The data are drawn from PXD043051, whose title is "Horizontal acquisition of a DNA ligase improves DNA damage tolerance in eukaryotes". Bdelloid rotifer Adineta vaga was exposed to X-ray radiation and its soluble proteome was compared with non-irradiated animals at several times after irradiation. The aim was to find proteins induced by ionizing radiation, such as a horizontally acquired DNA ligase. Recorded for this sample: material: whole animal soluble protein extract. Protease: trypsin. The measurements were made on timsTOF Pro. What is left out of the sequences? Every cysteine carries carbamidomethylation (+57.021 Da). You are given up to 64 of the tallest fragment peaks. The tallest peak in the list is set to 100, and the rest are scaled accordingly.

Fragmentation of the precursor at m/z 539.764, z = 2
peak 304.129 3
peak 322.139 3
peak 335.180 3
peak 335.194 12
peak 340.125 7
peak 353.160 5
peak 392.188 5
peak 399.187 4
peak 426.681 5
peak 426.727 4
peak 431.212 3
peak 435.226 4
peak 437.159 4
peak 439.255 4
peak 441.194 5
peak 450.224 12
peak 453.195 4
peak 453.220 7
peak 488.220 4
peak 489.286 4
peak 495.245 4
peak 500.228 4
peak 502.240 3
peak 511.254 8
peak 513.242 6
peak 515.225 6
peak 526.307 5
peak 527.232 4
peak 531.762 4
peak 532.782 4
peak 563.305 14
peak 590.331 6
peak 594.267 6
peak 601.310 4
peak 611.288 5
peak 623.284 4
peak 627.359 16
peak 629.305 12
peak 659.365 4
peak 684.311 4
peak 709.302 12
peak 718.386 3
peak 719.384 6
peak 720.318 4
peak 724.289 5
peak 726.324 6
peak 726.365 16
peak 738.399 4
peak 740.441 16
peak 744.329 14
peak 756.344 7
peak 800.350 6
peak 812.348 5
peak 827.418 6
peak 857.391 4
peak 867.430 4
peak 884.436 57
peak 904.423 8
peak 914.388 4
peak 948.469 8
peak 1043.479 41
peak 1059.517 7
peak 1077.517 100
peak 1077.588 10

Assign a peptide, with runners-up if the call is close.
GHGTYLDSTK
Confidence: almost certain
Also possible: none

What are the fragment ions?
304.129: internal-GTY-18
322.139: internal-GTY
335.194: y3
353.160: b4
435.226: internal-GTYL
450.224: y4
502.240: y9-18^2+
511.254: y9^2+
563.305: y5
601.310: a6
611.288: b6-18
629.305: b6
726.324: b7-18
726.365: y6
744.329: b7
827.418: y7
884.436: y8
914.388: b9-18